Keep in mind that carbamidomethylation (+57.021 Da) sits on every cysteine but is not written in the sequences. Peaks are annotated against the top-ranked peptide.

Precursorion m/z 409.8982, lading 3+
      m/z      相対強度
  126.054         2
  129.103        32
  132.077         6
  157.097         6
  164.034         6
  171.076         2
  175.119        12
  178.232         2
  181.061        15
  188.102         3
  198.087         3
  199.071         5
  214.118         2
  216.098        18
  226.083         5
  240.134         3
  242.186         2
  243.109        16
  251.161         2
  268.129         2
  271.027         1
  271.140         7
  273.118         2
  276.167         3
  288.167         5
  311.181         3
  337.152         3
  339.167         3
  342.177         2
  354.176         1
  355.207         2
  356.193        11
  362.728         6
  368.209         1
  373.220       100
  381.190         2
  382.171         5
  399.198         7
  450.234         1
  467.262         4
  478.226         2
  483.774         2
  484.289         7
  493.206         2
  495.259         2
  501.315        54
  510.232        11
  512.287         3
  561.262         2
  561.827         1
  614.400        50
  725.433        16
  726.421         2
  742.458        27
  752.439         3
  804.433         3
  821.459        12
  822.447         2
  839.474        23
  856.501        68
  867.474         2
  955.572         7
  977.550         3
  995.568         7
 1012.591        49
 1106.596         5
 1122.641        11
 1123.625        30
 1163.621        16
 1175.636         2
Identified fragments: 373.220 = y3; 856.501 = y7; 501.315 = y4; 614.400 = y5; 1012.591 = y9; 129.103 = int. GV-CO; 1123.625 = y10-NH3; 742.458 = y6; 839.474 = y7-NH3; 216.098 = b2; 243.109 = int. NQ; 725.433 = y6-NH3; 175.119 = y1; 356.193 = y3-NH3; 1122.641 = y10-H2O; 399.198 = int. QGVN; 995.568 = y9-NH3; 484.289 = y4-NH3; 271.140 = int. GVN; 955.572 = y8; 157.097 = int. GV; 362.728 = y6-H2O^2+; 199.071 = b2-NH3; 276.167 = y2; 188.102 = a2; 198.087 = b2-H2O; 214.118 = int. VN; 242.186 = int. LK; 273.118 = b3; 355.207 = y3-H2O; 251.161 = y4^2+; 342.177 = int. VNQ; 354.176 = b4-H2O; 561.827 = y10-H2O^2+
Peptide: SQGVNQLKPTR
Confidence in the match: 0.99
Elemental formula: C51H90N18O17; Precursor mass error: -0.3 ppm; Intensity explained: 80%; Backbone bonds with an ion: 9 of 10; Precursor neutral mass: 1226.673 Da; Residues whose order the peaks leave open: S1-Q2

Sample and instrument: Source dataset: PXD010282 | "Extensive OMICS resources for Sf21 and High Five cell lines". Species in the dataset: Spodoptera frugiperda and Trichoplusia ni. For digestion, trypsin was used. Note that fragments of known charge are reported as if singly charged.